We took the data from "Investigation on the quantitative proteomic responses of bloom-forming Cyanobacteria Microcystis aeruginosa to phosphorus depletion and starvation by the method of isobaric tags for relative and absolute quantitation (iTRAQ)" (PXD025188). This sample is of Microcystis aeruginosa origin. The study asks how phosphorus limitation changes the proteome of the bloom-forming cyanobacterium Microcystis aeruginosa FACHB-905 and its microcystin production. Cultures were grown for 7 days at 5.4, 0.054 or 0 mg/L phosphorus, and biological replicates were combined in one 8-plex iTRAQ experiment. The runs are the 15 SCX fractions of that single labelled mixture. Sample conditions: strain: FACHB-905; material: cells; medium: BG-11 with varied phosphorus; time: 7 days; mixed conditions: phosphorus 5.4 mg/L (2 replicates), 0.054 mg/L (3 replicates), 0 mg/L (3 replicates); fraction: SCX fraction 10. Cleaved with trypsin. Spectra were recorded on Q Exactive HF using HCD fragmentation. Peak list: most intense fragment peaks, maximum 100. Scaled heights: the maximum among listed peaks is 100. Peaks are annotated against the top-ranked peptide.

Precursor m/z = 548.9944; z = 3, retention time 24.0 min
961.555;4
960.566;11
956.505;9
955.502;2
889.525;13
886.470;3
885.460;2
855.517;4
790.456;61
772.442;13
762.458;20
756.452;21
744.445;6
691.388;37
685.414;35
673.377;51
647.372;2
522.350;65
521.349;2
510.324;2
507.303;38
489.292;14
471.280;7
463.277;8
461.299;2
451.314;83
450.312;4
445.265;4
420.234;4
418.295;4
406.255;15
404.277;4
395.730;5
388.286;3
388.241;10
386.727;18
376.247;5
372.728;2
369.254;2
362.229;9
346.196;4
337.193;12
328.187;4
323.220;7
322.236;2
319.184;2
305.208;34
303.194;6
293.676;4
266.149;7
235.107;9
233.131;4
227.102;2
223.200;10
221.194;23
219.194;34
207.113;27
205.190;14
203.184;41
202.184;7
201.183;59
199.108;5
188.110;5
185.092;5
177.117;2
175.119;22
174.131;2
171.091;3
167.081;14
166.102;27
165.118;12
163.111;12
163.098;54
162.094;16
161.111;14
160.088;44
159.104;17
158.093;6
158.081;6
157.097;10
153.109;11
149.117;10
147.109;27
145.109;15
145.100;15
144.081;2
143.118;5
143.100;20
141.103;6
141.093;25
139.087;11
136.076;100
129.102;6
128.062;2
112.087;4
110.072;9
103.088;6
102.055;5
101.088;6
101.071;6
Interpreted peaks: 451.314: y1, 522.350: y2, 685.414: y3, 756.452: y4, 855.517: y5, 406.255: b1, 507.303: b2, 691.388: b4, 790.456: b5, 889.525: b6, 960.566: b7, 489.292: b2-H2O, 673.377: b4-H2O, 772.442: b5-H2O, 762.458: a5, 136.076: Y immonium
Putative peptide: [iTRAQ8plex]-TTPSVVAYAK[iTRAQ8plex], probability 99%
Molecular formula: C61[13C]14H125N17[15N]2O21
Monoisotopic mass: 1643.9708 Da
Cleavages seen: 8 of 9
Taxon: Microcystis aeruginosa
Order not shown by the fragments: P3-S4